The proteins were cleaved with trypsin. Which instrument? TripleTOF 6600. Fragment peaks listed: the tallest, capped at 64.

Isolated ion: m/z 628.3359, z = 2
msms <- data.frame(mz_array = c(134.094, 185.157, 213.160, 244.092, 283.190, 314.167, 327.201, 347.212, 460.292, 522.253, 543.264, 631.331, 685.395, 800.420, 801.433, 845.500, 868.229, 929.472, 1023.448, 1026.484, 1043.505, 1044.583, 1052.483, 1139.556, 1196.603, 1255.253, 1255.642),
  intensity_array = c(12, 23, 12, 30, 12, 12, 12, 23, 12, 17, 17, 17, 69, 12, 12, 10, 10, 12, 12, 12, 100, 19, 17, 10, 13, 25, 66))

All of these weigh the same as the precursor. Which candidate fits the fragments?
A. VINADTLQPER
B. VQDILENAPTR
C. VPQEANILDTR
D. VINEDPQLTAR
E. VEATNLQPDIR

Select D (VINEDPQLTAR).

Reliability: firm, 99%
Ion assignments:
m/z 460.292: y4
m/z 685.395: y6
m/z 800.420: y7
m/z 929.472: y8
m/z 1043.505: y9
m/z 522.253: y9²⁺
m/z 213.160: b2
m/z 327.201: b3
m/z 1026.484: y9-NH3
m/z 1139.556: y10-NH3
m/z 244.092: int. NE